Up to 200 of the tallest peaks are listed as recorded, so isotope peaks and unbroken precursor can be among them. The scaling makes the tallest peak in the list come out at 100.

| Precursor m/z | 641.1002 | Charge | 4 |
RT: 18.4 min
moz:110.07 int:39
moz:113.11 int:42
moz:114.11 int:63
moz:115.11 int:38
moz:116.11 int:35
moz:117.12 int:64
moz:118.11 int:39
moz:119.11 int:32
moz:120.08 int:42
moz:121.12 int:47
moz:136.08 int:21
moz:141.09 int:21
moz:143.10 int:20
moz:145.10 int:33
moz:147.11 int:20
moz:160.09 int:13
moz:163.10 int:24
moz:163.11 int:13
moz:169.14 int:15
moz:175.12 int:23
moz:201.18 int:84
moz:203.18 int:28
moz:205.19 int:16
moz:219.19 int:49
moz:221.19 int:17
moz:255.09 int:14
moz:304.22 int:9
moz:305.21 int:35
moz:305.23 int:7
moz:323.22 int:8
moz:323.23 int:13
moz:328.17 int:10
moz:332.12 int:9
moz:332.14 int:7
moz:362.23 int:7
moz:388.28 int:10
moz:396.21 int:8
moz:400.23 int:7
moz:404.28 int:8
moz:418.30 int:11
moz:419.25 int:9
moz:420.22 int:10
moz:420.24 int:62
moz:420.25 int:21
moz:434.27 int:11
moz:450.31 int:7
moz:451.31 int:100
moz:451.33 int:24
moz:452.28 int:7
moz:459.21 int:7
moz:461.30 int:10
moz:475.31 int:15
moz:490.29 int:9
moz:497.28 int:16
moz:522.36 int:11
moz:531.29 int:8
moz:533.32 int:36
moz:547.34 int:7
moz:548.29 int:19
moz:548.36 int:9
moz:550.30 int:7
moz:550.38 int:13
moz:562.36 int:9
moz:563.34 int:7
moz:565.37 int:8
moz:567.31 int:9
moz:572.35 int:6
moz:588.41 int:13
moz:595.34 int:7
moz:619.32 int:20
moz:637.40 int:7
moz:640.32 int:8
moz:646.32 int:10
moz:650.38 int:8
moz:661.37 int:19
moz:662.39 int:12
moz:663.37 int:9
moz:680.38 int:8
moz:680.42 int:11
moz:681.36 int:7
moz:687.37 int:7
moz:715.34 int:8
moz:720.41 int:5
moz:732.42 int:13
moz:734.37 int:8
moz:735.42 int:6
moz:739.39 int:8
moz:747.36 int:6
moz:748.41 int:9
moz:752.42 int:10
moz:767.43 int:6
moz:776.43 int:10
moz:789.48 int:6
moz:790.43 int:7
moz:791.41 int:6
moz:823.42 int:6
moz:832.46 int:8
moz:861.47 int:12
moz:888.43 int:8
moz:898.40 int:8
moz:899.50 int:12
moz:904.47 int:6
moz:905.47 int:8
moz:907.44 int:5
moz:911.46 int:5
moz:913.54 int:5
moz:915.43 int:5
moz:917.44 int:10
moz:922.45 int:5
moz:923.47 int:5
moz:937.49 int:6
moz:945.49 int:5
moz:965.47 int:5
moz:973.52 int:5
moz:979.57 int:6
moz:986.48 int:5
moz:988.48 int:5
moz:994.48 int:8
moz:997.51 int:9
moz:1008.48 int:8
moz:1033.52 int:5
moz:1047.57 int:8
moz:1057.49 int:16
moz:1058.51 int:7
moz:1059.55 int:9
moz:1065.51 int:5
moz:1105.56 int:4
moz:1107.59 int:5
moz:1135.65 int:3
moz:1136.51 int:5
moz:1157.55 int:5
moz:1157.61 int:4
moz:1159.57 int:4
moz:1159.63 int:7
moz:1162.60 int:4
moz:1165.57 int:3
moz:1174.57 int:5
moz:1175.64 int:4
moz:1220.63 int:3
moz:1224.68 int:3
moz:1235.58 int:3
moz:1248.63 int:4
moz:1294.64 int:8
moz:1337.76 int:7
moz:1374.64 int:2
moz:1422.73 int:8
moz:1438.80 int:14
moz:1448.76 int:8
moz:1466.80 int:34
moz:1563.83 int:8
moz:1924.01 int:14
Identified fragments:
- y(1), 451.31
- y(2), 550.38
- y(3), 637.40
- y(5), 899.50
- y(8), 1224.68
- b(1), 420.24
- b(2), 533.32
- b(3), 661.37
- b(4), 790.43
- b(5), 905.47
- b(6), 1337.76
- b(7), 1466.80
- b(8), 1563.83
- y(4)-17, 735.42
- b(5)-17, 888.43
- b(7)-18, 1448.76
- b(12)-18^2, 997.51
- b(13)-17^2, 1047.57
- intact tag, 305.21
- reporter ion, 113.11
- reporter ion, 114.11
- reporter ion, 115.11
- reporter ion, 116.11
- reporter ion, 117.12
- reporter ion, 118.11
- reporter ion, 119.11
- reporter ion, 121.12
Possible sequences:
1. [+304.2054]-DLQEDK[+304.2054]EPVFDSVK[+304.2054] | very high, 99%
Modified residues: an iTRAQ 8-plex tag on the N-terminus, an iTRAQ 8-plex tag on K6 and an iTRAQ 8-plex tag on K14
Molecular formula: C93[13C]21H185N26[15N]3O36
Precursor error: -17.0 ppm
Matched intensity: 36%
Cleavages seen: 12 of 13
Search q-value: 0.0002

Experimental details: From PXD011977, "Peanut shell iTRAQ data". The sample was taken from Arachis hypogaea. Recorded for this sample: run type: fraction series; material: shell; extract: high-pH reversed-phase peptide fraction; itraq channels: mixed treatment conditions. The protease here was trypsin. Analysis was carried out on TripleTOF 5600.